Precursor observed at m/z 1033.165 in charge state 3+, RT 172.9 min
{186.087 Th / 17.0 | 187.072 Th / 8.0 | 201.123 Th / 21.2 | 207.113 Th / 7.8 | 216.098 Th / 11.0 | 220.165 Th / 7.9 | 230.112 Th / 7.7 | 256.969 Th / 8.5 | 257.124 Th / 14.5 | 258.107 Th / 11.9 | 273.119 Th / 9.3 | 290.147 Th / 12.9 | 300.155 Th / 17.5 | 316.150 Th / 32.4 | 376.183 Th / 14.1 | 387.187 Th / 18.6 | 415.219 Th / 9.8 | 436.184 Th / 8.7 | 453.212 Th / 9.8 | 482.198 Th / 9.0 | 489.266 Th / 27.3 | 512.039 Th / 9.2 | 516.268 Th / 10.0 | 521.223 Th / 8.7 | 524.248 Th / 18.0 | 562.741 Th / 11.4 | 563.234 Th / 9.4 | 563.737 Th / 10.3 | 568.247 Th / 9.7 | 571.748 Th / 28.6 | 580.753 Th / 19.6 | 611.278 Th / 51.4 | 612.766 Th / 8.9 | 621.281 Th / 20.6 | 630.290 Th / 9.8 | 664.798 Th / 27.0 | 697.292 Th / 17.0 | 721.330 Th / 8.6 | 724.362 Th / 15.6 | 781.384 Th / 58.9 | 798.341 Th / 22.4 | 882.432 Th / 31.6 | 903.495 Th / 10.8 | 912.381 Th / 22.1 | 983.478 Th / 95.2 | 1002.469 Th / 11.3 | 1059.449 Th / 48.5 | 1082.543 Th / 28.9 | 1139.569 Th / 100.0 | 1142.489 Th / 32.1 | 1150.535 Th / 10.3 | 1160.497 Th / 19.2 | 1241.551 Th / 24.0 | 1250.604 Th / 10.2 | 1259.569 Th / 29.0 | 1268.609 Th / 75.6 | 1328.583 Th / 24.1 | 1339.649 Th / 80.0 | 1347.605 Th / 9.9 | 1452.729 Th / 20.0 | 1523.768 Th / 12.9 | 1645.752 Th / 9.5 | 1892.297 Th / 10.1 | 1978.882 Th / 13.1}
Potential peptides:
  NTSQHETNFTVSIDAIAEGVTTGISAYDR: high, 99%
Modifications: none; Formula: C131H205N37O50; Theoretical neutral mass: 3096.4636 Da; Intensity explained: 84%; From protein: Riboflavin biosynthesis protein RibBA (ribBA, Q8KC35); Position in protein: 81-109; Organism: Chlorobaculum tepidum; Residues whose order the peaks leave open: N1-T2, S3-H5, S12-D14, D28-R29
Annotated peaks:
187.072 → int. DA
201.123 → int. TV
216.098 → b2
258.107 → int. AEG
273.119 → y2-NH3
290.147 → y2
300.155 → int. IDA
316.150 → int. SID
387.187 → int. SIDA
415.219 → int. VSID
436.184 → y3-NH3
453.212 → y3
482.198 → int. SQHE
521.223 → b9-H2O++
524.248 → y4
568.247 → b5
571.748 → b10-H2O++
580.753 → b10++
611.278 → y5
621.281 → b11-H2O++
630.290 → b11++
664.798 → b12-H2O++
697.292 → b6
724.362 → y6
781.384 → y7
798.341 → b7
882.432 → y8
912.381 → b8
983.478 → y9
1059.449 → b9
1082.543 → y10
1139.569 → y11
1142.489 → b10-H2O
1150.535 → b22-NH3++
1160.497 → b10
1241.551 → b11-H2O
1250.604 → y12-H2O
1259.569 → b11
1268.609 → y12
1328.583 → b12-H2O
1339.649 → y13
1452.729 → y14
1523.768 → y15
1645.752 → b15

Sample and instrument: Sample from Chlorobaculum tepidum TLS. Recorded for this sample: material: whole cell lysate; time: 40 hours post incubation. The proteins had been digested by trypsin. The data were collected using HCD fragmentation.